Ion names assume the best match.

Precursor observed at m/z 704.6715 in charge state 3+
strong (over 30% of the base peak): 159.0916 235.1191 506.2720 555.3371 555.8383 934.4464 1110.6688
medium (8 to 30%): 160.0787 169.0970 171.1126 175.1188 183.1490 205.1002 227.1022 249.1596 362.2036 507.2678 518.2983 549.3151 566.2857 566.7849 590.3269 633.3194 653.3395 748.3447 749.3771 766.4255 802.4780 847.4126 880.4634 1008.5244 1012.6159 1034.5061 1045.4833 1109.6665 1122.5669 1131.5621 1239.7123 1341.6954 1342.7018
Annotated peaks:
ion	m/z
W immonium	159.0916
a2	249.1596
y3	362.2036
y5	518.2983
y6	633.3194
y7	748.3447
y8	847.4126
y9	934.4464
y10-NH3	1045.4833
Top hit: IYGQFSPAWQSVDDGVQSK, very likely
PTMs: none | Formula: C95H138N24O31 | Theoretical neutral mass: 2110.9960 Da | Error: -1.6 ppm | Matched intensity: 20% | Protein match: Porin domain-containing protein (SPO2290, Q5LR41) | Species: Ruegeria pomeroyi
Probably mixed in: VALNQNLFPAYR, 2+, precursor 703.38. Ions: b2 171.1126, y1 175.1188, y4 506.2720, y5 653.3395, y6 766.4255, y7 880.4634, y8 1008.5244, y9 1122.5669

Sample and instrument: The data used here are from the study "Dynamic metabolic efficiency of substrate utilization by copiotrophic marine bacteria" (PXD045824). The study covers Alteromonas macleodii and Ruegeria pomeroyi DSS-3. Recorded for this sample: strain: DSS-3; material: cells; medium: glucose + acetate. The digesting enzyme was trypsin. Run on Orbitrap Fusion.